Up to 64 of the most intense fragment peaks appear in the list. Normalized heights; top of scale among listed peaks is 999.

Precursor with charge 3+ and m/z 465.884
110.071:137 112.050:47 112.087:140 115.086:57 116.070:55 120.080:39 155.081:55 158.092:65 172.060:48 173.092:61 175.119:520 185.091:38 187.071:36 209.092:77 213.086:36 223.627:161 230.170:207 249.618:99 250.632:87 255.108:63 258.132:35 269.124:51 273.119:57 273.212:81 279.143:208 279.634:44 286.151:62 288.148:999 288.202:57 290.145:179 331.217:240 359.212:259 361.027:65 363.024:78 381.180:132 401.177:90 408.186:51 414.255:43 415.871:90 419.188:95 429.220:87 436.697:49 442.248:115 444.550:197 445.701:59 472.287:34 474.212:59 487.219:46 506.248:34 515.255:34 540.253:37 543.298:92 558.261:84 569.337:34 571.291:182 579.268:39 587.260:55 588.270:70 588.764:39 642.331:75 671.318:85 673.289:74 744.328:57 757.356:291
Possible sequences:
- [+229.1629]-EM[+15.9949]EADERDR | very strong
Mods: a TMT 6/10/11-plex tag on the N-terminus and oxidation on M2
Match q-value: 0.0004
Species: Homo sapiens
Neutral mass: 1394.630 Da
Order taken from the database: A4-D5
Identified fragments: 175.119 [y1], 290.145 [y2], 223.627 [y3²⁺], 288.148 [y4²⁺], 381.180 [y6²⁺], 445.701 [y7²⁺], 359.212 [b1], 506.248 [b2], 158.092 [y1-NH3], 273.119 [y2-NH3], 429.220 [y3-NH3], 558.261 [y4-NH3], 279.143 [y4-H2O²⁺], 279.634 [y4-NH3²⁺], 673.289 [y5-NH3], 744.328 [y6-NH3], 436.697 [y7-H2O²⁺], 442.248 [b2-CH4SO], 571.291 [b3-CH4SO], 642.331 [b4-CH4SO], 757.356 [b5-CH4SO], 331.217 [a1], 444.550 [precursor-CH4SO³⁺], 187.071 [int AD], 286.151 [int ER], 401.177 [int DER], 112.087 [imm R-NH3], 230.170 [cleaved tag]

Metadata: Species of origin: Homo sapiens. Experimental condition: strain: MIA PaCa-2; material: cells. Digest: trypsin. MS used: Q Exactive.